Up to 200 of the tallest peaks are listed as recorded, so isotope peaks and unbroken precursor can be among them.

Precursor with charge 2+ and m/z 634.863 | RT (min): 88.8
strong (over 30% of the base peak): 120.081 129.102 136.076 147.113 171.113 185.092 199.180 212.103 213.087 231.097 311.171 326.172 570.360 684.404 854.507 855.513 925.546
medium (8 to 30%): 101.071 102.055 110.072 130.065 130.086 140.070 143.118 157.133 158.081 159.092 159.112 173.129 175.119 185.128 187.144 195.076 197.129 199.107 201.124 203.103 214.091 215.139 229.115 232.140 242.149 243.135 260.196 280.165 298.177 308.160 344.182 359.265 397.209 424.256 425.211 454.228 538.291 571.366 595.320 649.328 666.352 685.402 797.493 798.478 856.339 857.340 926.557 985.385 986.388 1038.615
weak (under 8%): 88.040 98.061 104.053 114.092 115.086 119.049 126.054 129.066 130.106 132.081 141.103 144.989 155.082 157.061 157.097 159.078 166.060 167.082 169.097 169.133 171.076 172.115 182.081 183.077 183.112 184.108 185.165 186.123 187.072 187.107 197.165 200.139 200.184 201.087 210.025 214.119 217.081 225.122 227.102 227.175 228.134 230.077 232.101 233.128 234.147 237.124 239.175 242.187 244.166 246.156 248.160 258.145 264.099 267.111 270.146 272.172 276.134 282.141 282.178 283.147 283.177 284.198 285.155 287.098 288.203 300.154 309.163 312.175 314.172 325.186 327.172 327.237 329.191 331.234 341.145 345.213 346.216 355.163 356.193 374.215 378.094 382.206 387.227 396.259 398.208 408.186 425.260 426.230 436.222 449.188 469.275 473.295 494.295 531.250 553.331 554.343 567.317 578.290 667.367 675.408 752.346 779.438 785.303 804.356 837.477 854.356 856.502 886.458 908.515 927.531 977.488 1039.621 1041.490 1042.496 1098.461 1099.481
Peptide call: ETIAGLNPNVIK
Posterior probability: 0.99
Other possibilities: none found
Mods: none
Monoisotopic mass: 1267.7136 Da
Backbone bonds with an ion: 9 of 11
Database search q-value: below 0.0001
Observed mass: 1267.711 Da
Residues whose order the peaks leave open: E1-T2, P8-N9
Assigned peaks: 147.113 -> y1+, 260.196 -> y2+, 359.265 -> y3+, 570.360 -> y5+, 684.404 -> y6+, 797.493 -> y7+, 854.507 -> y8+, 925.546 -> y9+, 231.097 -> b2+, 344.182 -> b3+, 129.102 -> y1-H2O+, 130.086 -> y1-NH3+, 242.187 -> y2-H2O+, 553.331 -> y5-NH3+, 837.477 -> y8-NH3+, 908.515 -> y9-NH3+, 213.087 -> b2-H2O+, 326.172 -> b3-H2O+, 397.209 -> b4-H2O+, 454.228 -> b5-H2O+, 567.317 -> b6-H2O+, 102.055 -> a1+, 203.103 -> a2+, 242.149 -> internal IAG, 285.155 -> internal GLN, 311.171 -> internal PNV, 325.186 -> internal LNP, 356.193 -> internal AGLN, 382.206 -> internal GLNP, 424.256 -> internal PNVI, 425.211 -> internal NPNV, 130.106 -> y1-H2O+ iso1, 214.091 -> b2-H2O+ iso1, 232.101 -> b2+ iso1, 312.175 -> internal PNV iso1, 327.172 -> b3-H2O+ iso1, 425.260 -> internal PNVI iso1, 571.366 -> y5+ iso1, 685.402 -> y6+ iso1, 855.513 -> y8+ iso1, 926.557 -> y9+ iso1

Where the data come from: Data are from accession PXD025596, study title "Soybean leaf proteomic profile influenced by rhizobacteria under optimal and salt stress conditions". Species of origin: Glycine max. Proteins were digested with trypsin. The spectra were recorded on Q Exactive HF.